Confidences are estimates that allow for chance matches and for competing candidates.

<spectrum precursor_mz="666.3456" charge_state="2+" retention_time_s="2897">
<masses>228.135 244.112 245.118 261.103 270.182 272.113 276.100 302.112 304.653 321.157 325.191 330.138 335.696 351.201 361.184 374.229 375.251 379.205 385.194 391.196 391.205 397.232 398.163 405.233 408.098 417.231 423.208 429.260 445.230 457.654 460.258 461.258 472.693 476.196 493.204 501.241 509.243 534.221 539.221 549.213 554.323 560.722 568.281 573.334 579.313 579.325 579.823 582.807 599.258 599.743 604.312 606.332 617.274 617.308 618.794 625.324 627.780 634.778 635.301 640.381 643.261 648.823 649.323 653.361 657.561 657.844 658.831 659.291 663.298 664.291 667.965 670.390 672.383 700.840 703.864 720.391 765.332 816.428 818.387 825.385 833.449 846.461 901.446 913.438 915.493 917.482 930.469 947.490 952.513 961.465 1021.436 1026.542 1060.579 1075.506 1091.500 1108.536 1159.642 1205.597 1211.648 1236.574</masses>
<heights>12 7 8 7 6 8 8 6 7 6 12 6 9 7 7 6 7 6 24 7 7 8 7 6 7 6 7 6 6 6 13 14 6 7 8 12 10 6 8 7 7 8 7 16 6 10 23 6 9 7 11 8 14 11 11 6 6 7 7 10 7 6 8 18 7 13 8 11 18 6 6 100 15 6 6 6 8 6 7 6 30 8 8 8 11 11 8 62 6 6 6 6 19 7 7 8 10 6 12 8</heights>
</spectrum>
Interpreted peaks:
mz,ion
460.258,y4
573.334,y5 +L
670.390,y6 +P
335.696,y6 2+
833.449,y7 +Y
417.231,y7 2+
947.490,y8 +N
1060.579,y9 +I
579.325,y10 2+ +P
385.194,b3 +C(+71.04)PI
653.361,y6-NH3
816.428,y7-NH3
930.469,y8-NH3
244.112,a2
391.196,internal INY
Match: C(+71.04)PINYPLSPTR
Probability correct: 0.99
Modified residues: propionamide on C1; Calculated mass: 1330.6704 Da; Precursor mass error: +4.7 ppm; Matched intensity: 33%; Cleavages seen: 7 of 10; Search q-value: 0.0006; Protein: E3 ubiquitin-protein ligase TRIM47 (TRIM47, Q96LD4)

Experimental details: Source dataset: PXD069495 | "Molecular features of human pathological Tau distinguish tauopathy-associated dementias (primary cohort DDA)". In terms of species, the sample is from Homo sapiens. Recorded for this sample: material: cerebral cortex; clinical group: Alzheimer disease; extract: sarkosyl-insoluble fraction. Cleaved with trypsin. The instrument used was timsTOF Pro.